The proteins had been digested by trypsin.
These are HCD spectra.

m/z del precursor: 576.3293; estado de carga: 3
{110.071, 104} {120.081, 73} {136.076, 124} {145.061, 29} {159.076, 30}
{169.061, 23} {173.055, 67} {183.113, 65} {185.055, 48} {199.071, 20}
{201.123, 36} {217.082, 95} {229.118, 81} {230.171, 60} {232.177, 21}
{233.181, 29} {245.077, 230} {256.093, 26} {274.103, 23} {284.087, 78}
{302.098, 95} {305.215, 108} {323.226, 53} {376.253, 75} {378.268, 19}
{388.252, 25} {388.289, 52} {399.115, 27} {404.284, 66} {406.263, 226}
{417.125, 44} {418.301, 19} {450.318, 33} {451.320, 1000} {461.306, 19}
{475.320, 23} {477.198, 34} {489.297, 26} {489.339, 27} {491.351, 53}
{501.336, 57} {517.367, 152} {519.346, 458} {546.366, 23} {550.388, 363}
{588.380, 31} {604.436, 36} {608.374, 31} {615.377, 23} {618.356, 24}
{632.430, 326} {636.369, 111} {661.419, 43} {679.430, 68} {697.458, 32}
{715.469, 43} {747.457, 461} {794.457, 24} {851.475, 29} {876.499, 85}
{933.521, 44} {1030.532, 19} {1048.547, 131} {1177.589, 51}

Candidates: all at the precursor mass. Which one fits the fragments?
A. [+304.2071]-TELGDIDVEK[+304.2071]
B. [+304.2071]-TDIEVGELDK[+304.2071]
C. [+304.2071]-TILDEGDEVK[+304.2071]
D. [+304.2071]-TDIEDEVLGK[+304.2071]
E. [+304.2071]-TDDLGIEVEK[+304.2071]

Answer: C ([+304.2071]-TILDEGDEVK[+304.2071]). In terms of matched b and y ions, the counts are 6 for A, 4 for B, 13 for C, 2 for D and 4 for E.

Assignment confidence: 99%
Ions assigned: int GD-CO at 145.061; int GD at 173.055; int LD-CO at 201.123; int DE-CO at 217.082; int LD at 229.118; int DE at 245.077; int DEG-H2O at 284.087; int DEG at 302.098; whole tag at 305.215; a1 at 378.268; b1 at 406.263; int DEGD at 417.125; y1 at 451.320; a2 at 491.351; b2-H2O at 501.336; b2 at 519.346; y2 at 550.388; a3 at 604.436; b3 at 632.430; y3-H2O at 661.419; y3 at 679.430; b4 at 747.457; y4 at 794.457; y5 at 851.475; b5 at 876.499; b6 at 933.521; b7-H2O at 1030.532; b7 at 1048.547; b8 at 1177.589